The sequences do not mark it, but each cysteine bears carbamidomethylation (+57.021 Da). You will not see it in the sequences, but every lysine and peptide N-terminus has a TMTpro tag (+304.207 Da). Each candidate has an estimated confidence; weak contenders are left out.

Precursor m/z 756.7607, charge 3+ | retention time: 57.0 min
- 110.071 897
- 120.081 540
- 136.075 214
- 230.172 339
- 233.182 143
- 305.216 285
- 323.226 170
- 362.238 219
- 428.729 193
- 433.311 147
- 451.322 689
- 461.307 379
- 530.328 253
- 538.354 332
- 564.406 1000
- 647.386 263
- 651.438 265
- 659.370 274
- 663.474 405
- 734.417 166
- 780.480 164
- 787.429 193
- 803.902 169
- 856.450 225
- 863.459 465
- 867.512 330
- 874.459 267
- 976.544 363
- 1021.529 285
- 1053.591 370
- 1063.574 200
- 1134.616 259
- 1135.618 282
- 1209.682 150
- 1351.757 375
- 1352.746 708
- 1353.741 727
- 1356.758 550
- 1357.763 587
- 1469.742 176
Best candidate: PGAEQSFLYGNHVLK (99%)
Modifications: only the fixed ones | Formula: C92[13C]14H164N22[15N]4O28 | Monoisotopic mass: 2267.2559 Da | Mass error: +1.9 ppm | Bond coverage: 9 of 14 | Protein's organism: Homo sapiens
Ion assignments:
110.07  Imm-H
120.08  Imm-F
136.08  Imm-Y
305.22  tag ion
433.31  y(1)-H2O
451.32  y(1)
530.33  b(3)
564.41  y(2)
659.37  b(4)
663.47  y(3)
787.43  b(5)
856.45  b(6)-H2O
874.46  b(6)
1021.53  b(7)
1134.62  b(8)
1135.62  b(8) isotope

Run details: Biological source: Homo sapiens. Sample conditions: material: cells. Digestion was done with trypsin. These are HCD spectra.